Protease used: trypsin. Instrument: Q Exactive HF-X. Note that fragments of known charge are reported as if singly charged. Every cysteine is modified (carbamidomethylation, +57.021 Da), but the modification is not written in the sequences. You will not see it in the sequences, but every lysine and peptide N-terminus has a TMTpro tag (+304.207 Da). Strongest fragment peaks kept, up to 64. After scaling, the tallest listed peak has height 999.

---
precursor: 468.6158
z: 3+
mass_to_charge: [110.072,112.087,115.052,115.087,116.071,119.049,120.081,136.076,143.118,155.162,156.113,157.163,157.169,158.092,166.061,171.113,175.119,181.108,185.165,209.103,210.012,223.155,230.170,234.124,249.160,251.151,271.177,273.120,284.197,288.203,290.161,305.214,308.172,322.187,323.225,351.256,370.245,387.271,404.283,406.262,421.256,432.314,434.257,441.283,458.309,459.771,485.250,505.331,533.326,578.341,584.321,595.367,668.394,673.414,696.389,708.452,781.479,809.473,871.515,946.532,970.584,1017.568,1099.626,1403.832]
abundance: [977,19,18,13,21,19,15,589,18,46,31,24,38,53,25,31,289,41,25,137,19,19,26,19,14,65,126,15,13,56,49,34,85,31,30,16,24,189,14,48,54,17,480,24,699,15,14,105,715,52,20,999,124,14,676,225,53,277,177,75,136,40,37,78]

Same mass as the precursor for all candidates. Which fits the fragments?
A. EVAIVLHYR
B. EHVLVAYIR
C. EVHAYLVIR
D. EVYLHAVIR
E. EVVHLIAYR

D
Compare the matched b and y ions: 5 for A, 4 for B, 8 for C, 14 for D and 5 for E.

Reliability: high
Interpreted peaks: 175.119 y_1; 288.203 y_2; 387.271 y_3; 458.309 y_4; 595.367 y_5; 708.452 y_6; 871.515 y_7; 970.584 y_8; 434.257 b_1; 533.326 b_2; 696.389 b_3; 809.473 b_4; 946.532 b_5; 1017.568 b_6; 158.092 y_1-NH3; 271.177 y_2-NH3; 370.245 y_3-NH3; 441.283 y_4-NH3; 578.341 y_5-NH3; 406.262 a_1; 505.331 a_2; 668.394 a_3; 781.479 a_4; 1403.832 parent; 143.118 int(AV-CO); 171.113 int(AV); 181.108 int(HA-CO); 209.103 int(HA); 223.155 int(LH-CO); 251.151 int(LH); 284.197 int(AVI); 308.172 int(HAV); 322.187 int(LHA); 421.256 int(LHAV); 485.250 int(YLHA); 110.072 immonium H; 112.087 immonium R-NH3; 136.076 immonium Y; 305.214 whole tag